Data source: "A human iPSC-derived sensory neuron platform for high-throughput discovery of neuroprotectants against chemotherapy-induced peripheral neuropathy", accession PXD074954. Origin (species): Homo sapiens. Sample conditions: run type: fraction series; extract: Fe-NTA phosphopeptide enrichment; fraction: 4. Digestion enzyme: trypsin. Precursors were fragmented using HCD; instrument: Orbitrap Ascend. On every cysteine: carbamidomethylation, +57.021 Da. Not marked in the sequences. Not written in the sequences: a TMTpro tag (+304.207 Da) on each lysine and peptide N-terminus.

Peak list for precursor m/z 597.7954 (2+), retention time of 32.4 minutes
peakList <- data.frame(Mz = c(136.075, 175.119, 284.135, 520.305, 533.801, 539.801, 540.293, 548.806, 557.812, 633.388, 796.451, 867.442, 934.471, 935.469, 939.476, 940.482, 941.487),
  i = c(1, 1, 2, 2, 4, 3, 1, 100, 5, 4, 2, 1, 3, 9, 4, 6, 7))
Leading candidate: SQIYGS[+79.9663]R
Match probability: 0.90
Other contenders: SQIY[+79.9663]GSR, probability 0.05
Mods: phosphorylation on S6; Formula: C42[13C]7H81N12[15N]2O18P; Monoisotopic mass: 1193.5766 Da; Error: -0.3 ppm; Protein match: X-ray repair cross-complementing protein 6 (XRCC6, P12956); Position in protein: 319-325; Organism: Homo sapiens
Fragment annotation, assuming the first:
136.075	imm(Y)
175.119	y1+
520.305	b2+
548.806	parent-H3PO4++
633.388	b3+
796.451	b4+